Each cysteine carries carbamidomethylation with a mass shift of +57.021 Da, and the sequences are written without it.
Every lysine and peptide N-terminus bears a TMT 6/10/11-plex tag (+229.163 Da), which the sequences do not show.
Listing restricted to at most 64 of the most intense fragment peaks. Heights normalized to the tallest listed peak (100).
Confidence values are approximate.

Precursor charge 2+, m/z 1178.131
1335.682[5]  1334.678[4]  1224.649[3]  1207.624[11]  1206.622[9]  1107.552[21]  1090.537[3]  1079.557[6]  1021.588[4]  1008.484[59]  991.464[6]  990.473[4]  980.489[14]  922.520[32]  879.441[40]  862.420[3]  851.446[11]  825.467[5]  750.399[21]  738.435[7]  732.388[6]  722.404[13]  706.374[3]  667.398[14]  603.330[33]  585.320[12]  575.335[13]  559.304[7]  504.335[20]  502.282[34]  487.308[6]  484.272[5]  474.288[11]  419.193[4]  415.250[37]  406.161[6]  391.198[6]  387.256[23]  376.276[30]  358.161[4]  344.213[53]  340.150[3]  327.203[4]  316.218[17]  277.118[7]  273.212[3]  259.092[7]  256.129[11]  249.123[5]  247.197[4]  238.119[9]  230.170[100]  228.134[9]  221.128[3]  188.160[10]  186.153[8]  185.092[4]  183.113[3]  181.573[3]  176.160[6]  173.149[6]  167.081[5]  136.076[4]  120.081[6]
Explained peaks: Imm-F 120.081, Imm-Y 136.076, internal PS-H2O 167.081, internal PS 185.092, internal TF-CO 221.128, internal VQ 228.134, cleaved tag 230.170, internal PSA-H2O 238.119, internal TF 249.123, internal PSA 256.129, internal EE 259.092, internal FE 277.118, a(1) 316.218, internal VVQ 327.203, internal EEV-H2O 340.150, b(1) 344.213, internal EEV 358.161, y(1) 376.276, a(2) 387.256, internal FEE 406.161, b(2) 415.250, internal PSAY 419.193, a(3) 474.288, b(3)-H2O 484.272, y(2)-NH3 487.308, b(3) 502.282, y(2) 504.335, a(4) 575.335, b(4)-H2O 585.320, b(4) 603.330, y(3) 667.398, a(5) 722.404, b(5)-H2O 732.388, y(4) 738.435, b(5) 750.399, y(5) 825.467, a(6) 851.446, b(6)-NH3 862.420, b(6) 879.441, y(6) 922.520, a(7) 980.489, b(7)-H2O 990.473, b(7)-NH3 991.464, b(7) 1008.484, y(7) 1021.588, a(8) 1079.557, b(8) 1107.552, b(9) 1206.622, b(9) 13C 1207.624, b(10) 1334.678, b(10) 13C 1335.682
Possible identities:
* NASTFEEVVQVPSAYQK | 0.99
Mods: only the fixed ones
Molecular formula: C100[13C]8H169N23[15N]2O33
Theoretical neutral mass: 2354.2524 Da
Matched intensity: 92%
Cleavages seen: 16 of 16
Species: Mus musculus
Stretches of unproven order: none

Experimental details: organism=Mus musculus. Sample conditions: strain: C57BL/6J background; material: hippocampus; time: postnatal day 20; extract: total proteome (phospho-enrichment flow-through), high-pH reversed-phase fraction; tmt mix: 5 control and 5 Ndr1/2 double knockout hippocampi; fraction: high-pH fraction 4. Digestion of the proteins employed trypsin. Instrument: Orbitrap Eclipse; fragmentation: HCD.